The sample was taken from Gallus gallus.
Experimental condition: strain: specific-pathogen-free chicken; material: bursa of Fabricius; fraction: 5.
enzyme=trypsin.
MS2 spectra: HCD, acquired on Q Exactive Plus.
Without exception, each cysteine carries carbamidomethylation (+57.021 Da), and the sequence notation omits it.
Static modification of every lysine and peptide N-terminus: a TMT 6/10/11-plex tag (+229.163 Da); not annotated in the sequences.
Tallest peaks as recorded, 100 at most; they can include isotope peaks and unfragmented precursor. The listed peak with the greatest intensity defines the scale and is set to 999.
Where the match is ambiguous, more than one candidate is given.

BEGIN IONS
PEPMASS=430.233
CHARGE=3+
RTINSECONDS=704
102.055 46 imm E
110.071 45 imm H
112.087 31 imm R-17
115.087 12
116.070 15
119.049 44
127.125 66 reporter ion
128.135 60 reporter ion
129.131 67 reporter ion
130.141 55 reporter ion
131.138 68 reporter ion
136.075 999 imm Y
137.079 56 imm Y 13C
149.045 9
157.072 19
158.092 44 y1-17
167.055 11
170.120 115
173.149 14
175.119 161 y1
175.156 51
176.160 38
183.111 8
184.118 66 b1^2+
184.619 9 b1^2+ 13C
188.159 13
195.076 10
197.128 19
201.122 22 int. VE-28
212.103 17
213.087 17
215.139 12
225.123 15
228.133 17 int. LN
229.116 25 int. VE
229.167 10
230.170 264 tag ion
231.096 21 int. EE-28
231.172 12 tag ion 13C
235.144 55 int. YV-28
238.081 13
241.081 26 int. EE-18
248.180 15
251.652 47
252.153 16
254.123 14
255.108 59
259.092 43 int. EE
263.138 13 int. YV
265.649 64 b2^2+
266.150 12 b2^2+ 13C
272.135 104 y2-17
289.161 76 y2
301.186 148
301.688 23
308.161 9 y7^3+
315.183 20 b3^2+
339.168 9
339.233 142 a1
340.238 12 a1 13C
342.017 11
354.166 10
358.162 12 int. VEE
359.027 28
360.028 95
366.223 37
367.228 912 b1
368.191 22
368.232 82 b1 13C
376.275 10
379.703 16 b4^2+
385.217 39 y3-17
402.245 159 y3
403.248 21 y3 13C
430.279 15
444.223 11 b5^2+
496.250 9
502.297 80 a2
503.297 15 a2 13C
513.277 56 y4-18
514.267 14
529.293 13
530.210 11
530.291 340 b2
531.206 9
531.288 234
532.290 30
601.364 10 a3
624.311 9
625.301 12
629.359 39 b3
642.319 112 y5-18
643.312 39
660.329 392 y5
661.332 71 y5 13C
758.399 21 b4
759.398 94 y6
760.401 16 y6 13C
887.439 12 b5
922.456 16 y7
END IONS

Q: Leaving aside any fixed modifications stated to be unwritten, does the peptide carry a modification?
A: No modifications to list.

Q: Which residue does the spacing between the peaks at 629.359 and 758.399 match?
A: The spacing of 129.040 matches glutamate (E), whose residue mass is 129.043.

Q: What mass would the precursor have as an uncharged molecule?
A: 1287.677 Da; that is (m/z − 1.00728) times 3.

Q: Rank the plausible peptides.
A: HYVEELNR
Chance of being right: 99%